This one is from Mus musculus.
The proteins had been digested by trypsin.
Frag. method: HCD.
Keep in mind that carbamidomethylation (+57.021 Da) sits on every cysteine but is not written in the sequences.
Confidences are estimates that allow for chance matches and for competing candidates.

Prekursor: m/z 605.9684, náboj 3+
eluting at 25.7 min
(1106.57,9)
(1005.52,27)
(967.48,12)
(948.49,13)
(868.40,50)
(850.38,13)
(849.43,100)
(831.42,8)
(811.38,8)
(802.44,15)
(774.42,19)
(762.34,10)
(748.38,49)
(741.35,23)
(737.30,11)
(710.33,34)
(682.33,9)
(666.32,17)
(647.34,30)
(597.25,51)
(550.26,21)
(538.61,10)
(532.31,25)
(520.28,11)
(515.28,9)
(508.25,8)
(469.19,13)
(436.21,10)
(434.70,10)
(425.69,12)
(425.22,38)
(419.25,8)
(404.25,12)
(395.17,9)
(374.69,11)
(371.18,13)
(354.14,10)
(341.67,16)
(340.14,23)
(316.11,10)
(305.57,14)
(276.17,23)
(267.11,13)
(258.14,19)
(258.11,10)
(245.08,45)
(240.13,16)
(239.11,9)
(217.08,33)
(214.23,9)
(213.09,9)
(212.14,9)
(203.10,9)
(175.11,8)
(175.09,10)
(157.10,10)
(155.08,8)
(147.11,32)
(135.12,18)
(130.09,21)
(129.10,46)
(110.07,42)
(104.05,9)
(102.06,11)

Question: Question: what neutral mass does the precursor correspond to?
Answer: 1814.883 Da = 3 × (m/z − 1.00728).

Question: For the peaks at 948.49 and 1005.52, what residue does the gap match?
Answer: Gap 57.03: glycine (G), residue mass 57.02.

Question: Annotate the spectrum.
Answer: 147.11 [y1 +K], 404.25 [y3 +KE], 532.31 [y4 +Q], 647.34 [y5 +D], 748.38 [y6 +T], 374.69 [y6++], 849.43 [y7 +T], 425.22 [y7++], 948.49 [y8 +V], 1005.52 [y9 +G], 1106.57 [y10 +T], 538.61 [y15+++], 340.14 [b3 +MAH], 469.19 [b4 +E], 597.25 [b6 +GA], 710.33 [b7 +L], 811.38 [b8 +T], 868.40 [b9 +G], 434.70 [b9++], 129.10 [y1-H2O], 130.09 [y1-NH3], 258.14 [y2-H2O], 515.28 [y4-NH3], 831.42 [y7-H2O], 850.38 [b9-H2O], 425.69 [b9-H2O++], 175.09 [a2], 682.33 [a7], 157.10 [int GV], 175.11 [int TT-CO], 203.10 [int TT], 217.08 [int TD], 239.11 [int HE-CO], 258.11 [int EGA], 267.11 [int HE], 395.17 [int AHEG], 102.06 [immonium E], 104.05 [immonium M], 110.07 [immonium H]

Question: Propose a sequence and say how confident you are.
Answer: {"MAHEGALTGVTTDQKEK": "99%"}